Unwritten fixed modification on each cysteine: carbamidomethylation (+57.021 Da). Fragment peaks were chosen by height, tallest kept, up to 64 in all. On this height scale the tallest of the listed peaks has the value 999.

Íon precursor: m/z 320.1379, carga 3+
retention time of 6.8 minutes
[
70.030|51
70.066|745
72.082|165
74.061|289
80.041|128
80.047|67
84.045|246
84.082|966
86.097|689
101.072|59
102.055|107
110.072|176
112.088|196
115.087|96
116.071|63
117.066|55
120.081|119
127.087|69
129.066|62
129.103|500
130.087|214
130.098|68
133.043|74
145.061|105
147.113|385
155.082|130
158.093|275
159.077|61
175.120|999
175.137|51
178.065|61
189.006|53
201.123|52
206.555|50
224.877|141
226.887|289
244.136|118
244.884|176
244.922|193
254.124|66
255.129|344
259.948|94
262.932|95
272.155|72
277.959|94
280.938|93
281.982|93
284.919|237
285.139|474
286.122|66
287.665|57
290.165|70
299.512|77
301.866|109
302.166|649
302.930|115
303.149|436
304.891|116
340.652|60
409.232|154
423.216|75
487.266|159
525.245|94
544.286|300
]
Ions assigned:
imm(P): 70.066
a1: 74.061
imm(Q-NH3): 84.045
imm(Q): 101.072
imm(H): 110.072
imm(R-NH3): 112.088
imm(C(cam)): 133.043
y1-NH3: 158.093
y1: 175.120
y4 2+: 285.139
y5-NH3 2+: 340.652
y3: 409.232
Peptide matches: {"TCQCPHR": "80%"}

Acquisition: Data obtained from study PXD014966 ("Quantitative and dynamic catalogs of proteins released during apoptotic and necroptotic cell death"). Organism: Homo sapiens. Sample conditions: treatment: vehicle (DMSO); time: 7 h; method: label-free. Protease used: trypsin. Ion dissociation was performed by HCD.